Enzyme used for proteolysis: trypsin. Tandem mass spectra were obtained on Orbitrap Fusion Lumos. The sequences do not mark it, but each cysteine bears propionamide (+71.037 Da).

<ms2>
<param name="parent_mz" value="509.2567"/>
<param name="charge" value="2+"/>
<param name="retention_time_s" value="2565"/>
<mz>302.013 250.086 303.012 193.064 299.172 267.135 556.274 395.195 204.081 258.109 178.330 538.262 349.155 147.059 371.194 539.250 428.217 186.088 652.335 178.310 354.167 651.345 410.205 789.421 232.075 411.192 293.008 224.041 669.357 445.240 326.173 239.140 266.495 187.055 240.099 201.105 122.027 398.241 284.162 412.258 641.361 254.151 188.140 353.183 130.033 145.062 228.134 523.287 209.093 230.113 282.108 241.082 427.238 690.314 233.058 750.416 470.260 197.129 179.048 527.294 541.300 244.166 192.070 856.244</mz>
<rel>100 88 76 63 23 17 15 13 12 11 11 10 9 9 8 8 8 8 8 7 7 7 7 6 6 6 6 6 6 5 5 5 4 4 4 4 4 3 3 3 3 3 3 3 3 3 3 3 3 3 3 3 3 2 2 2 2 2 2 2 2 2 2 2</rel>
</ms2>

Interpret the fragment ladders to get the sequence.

In neutral form, the 2+ precursor at m/z 509.2567 has a mass of 1016.499 Da.

y ions in order from the C-terminus, measured from water plus a proton (19.018):
y1 193.064: +174.046 = C(+71.04)
y2 250.086: +57.022 = G
y3 349.155: +99.069 = V
The gap from the last y ion to the whole peptide (MH+) is 668.35, which corresponds to an unresolved gap

b ladder as read from the N-terminus, with a proton (1.007) as the base:
b2 258.109: +257.102 = maybe A + W, or E + Q; order not shown
b3 371.194: +113.085 = L/I
b4 428.217: +57.023 = G
b5 556.274: +128.057 = Q
b6 669.357: +113.083 = L/I
Taking water and the last b ion from MH+ leaves 330.14 = maybe C(+71.04) + R; order not shown

So far the sequence reads (257.102 Da)LGQLVGC, with masses in place of the unread parts. Each L may be isoleucine.

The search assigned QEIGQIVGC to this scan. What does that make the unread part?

257.102: QE, 257.101 by calculation
Its calculated mass is 1016.496 Da, and the precursor gives 1016.499.

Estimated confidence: 99%
Fragment assignments: 193.064 (y1); 250.086 (y2); 349.155 (y3); 258.109 (b2); 371.194 (b3); 428.217 (b4); 556.274 (b5); 669.357 (b6); 232.075 (y2-H2O); 240.099 (b2-H2O); 241.082 (b2-NH3); 353.183 (b3-H2O); 354.167 (b3-NH3); 410.205 (b4-H2O); 411.192 (b4-NH3); 538.262 (b5-H2O); 539.250 (b5-NH3); 651.345 (b6-H2O); 652.335 (b6-NH3); 750.416 (b7-H2O); 230.113 (a2); 641.361 (a6); 186.088 (GQ internal); 299.172 (IGQ internal); 398.241 (GQIV internal); 412.258 (IGQI internal)